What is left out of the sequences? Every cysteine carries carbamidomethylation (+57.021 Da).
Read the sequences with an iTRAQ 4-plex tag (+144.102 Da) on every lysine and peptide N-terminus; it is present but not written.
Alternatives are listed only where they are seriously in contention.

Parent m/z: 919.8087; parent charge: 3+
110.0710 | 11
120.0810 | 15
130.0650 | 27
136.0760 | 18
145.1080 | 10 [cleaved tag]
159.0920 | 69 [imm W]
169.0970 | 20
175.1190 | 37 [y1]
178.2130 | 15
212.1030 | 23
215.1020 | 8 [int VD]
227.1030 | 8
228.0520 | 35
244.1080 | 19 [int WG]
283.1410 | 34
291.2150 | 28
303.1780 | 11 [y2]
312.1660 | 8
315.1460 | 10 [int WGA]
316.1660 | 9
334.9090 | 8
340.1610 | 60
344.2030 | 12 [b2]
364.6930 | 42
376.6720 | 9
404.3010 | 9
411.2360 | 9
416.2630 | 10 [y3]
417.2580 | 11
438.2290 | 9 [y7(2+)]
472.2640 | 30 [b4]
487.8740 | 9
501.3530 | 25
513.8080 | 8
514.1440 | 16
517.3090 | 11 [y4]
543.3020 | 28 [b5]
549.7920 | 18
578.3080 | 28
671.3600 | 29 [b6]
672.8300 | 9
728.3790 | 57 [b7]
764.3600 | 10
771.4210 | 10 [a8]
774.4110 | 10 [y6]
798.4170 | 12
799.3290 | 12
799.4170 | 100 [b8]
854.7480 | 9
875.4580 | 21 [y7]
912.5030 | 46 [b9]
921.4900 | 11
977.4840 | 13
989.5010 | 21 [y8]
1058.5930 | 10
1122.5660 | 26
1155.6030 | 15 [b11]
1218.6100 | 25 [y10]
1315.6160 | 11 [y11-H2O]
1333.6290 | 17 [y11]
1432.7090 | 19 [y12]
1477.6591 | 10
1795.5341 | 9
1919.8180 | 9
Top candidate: AQGAAQGAIWGAVVDTQNTEQTLQR
Estimated confidence: confident, 99%
Could also be: none
Molecular formula: C114[13C]3H189N36[15N]O40
Theoretical neutral mass: 2756.3964 Da
Error: +2.9 ppm
Intensity explained: 50%
Bonds covered: 18 of 24
From protein: Laminin subunit beta-2 (Lamb2, Q61292)
Taxon: Mus musculus
Precursor neutral mass: 2756.404 Da

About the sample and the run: Origin (species): Mus musculus. Sample details: material: sperm; itraq mix: Cmtm4 knockout and wild type. The digesting enzyme was trypsin. Measured on Q Exactive.